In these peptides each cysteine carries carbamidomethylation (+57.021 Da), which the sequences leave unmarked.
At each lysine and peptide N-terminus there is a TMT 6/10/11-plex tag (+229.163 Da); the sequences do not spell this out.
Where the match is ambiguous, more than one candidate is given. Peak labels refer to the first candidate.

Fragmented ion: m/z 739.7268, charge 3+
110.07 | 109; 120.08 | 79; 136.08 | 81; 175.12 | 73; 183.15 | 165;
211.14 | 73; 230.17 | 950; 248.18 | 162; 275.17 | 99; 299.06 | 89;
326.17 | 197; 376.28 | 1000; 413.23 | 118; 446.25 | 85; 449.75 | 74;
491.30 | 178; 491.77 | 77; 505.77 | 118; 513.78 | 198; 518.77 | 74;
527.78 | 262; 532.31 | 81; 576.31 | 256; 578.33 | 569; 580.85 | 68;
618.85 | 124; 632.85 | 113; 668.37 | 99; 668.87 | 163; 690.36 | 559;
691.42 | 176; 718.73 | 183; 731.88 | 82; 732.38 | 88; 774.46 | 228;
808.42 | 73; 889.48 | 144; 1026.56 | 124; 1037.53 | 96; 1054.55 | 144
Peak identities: y1 +K (376.28) | y2 +D (491.30) | y3 +S (578.33) | y4 +I (691.42) | b2 2+ +YR (275.17) | b4 2+ +FE (413.23) | b6 +TQ (1054.55) | b6 2+ (527.78) | b7 2+ +P (576.31) | b8 2+ +L (632.85) | b9 2+ +D (690.36) | y5-CH4SO (774.46) | y6-CH4SO (889.48) | b2-NH3 (532.31) | b4-NH3 (808.42) | b6-NH3 (1037.53) | b6-H2O 2+ (518.77) | a6 (1026.56) | internal PL-CO (183.15) | internal PL (211.14) | internal PLD (326.17) | imm F (120.08) | imm Y (136.08) | tag ion (230.17)
Candidates:
  YRFETQPLDM[Oxidation]ISDK (0.99)
Formula: C93[13C]8H159N21[15N]2O30S; Error: +1.5 ppm; Share of listed intensity explained: 77%; Bond coverage: 10 of 13; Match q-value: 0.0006; Organism: Mus musculus; Neutral mass: 2216.159 Da; Stretches of unproven order: Y1-R2, F3-E4, T5-Q6

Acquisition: The sample material stems from Mus musculus. Conditions of this sample: strain: C57BL/6 background; material: tibialis anterior muscle; health: mixed: healthy and Duchenne muscular dystrophy models; multiplexed genotypes: wild type, mdx, mdx52 (3 mice each); fraction: IEF fraction 53. Proteolysis was carried out with trypsin. Measured on Q Exactive (HCD).